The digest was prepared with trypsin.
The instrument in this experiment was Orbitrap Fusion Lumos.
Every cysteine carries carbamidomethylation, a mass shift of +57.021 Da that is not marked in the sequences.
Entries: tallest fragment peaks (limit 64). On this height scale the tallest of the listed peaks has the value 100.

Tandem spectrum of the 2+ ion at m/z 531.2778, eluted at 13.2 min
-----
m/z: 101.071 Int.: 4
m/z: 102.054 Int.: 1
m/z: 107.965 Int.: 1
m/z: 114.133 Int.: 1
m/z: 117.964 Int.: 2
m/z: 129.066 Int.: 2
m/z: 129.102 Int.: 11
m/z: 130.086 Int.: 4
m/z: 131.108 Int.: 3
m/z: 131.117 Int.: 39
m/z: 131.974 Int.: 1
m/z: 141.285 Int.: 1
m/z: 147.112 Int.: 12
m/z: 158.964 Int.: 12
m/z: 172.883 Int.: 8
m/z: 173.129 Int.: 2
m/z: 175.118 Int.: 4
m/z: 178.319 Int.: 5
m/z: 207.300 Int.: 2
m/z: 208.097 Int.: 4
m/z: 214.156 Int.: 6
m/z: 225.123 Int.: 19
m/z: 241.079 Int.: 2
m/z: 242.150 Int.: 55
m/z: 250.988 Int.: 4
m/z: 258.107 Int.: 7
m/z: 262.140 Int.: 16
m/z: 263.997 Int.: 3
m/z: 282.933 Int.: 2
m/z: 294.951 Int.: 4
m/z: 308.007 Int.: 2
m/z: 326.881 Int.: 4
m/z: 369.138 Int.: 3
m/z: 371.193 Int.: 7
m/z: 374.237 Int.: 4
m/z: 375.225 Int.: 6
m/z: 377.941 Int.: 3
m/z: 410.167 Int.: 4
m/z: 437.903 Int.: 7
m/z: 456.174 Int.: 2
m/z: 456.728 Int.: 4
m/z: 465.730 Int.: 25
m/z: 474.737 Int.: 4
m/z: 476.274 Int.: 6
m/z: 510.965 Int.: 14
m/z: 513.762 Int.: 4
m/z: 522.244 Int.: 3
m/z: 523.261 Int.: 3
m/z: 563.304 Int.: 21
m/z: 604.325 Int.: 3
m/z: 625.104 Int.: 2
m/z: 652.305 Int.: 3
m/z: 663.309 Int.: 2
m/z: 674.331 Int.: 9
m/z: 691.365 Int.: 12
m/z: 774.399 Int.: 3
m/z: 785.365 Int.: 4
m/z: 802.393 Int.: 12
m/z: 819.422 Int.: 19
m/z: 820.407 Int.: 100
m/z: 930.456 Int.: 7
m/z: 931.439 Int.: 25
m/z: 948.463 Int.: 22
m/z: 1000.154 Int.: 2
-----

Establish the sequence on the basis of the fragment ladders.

Given a precursor m/z of 531.2778 and a charge of 2+, the neutral mass equals 1060.541 Da.

y series, C-terminal residue first, counted from water plus a proton (19.018):
y1 147.112: +128.094 = K
y2 262.140: +115.028 = D
y3 375.225: +113.085 = L/I
y4 476.274: +101.049 = T
y5 563.304: +87.030 = S
y6 691.365: +128.061 = Q
y7 820.407: +129.042 = E
y8 948.463: +128.056 = Q
From the last y ion up to MH+: 113.09 = L/I

Starting from a proton (1.007), the b series reads from the N-terminus:
b2 242.150: +241.143 = possibly L/I + Q
b3 371.193: +129.043 = E

This spectrum was matched to IQEQSTLDK, which has a computed mass of 1060.540 Da. Note that the steps do not separate L from I.

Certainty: secure
Peak annotations: y1 = 147.11, y2 = 262.14, y3 = 375.23, y4 = 476.27, y5 = 563.30, y6 = 691.37, y7 = 820.41, y8 = 948.46, y8^2 = 474.74, b2 = 242.15, b3 = 371.19, y1-H2O = 129.10, y1-NH3 = 130.09, y6-NH3 = 674.33, y7-H2O = 802.39, y8-H2O = 930.46, y8-NH3 = 931.44, y8-H2O^2 = 465.73, b2-NH3 = 225.12, a2 = 214.16, internal-QE = 258.11, immonium Q = 101.07, immonium E = 102.05